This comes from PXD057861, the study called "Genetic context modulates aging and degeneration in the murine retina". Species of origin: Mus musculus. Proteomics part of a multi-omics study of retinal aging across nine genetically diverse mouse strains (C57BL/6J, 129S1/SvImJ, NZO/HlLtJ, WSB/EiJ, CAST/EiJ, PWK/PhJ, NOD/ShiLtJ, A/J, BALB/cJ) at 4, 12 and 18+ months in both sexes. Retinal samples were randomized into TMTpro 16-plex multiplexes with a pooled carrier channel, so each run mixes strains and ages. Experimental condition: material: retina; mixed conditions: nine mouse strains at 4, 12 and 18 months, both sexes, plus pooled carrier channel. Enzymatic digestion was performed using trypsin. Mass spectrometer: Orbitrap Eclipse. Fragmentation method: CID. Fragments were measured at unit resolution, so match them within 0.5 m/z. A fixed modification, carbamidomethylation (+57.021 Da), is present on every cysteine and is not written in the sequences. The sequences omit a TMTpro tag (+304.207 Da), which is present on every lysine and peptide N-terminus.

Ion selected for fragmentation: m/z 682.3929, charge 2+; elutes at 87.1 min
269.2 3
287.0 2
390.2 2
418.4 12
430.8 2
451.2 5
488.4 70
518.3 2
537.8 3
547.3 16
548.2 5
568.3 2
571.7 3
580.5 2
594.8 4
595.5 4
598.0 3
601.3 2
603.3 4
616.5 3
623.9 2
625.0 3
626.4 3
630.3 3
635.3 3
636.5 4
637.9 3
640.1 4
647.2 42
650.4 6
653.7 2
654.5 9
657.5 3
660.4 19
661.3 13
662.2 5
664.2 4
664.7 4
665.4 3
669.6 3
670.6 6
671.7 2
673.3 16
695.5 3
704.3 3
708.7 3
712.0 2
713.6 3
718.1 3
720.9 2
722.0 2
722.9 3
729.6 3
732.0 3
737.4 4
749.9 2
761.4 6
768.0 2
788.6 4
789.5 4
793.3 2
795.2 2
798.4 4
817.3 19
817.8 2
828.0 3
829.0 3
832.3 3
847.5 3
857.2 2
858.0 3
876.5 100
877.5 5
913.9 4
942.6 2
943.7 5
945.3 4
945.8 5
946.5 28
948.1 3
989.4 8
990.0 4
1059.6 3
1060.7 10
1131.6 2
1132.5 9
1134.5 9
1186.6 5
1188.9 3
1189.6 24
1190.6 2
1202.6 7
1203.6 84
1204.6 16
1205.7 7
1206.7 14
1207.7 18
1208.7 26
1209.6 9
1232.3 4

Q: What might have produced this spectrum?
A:
1) LELTDLAER (near certain)

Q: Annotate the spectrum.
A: 488.4 y4; 603.3 y5; 704.3 y6; 817.3 y7; 946.5 y8; 418.4 b1; 547.3 b2; 660.4 b3; 876.5 b5; 1060.7 b7; 1189.6 b8; 390.2 a1; 673.3 p-18^2; 548.2 b2 isotope; 877.5 b5 isotope; 1190.6 b8 isotope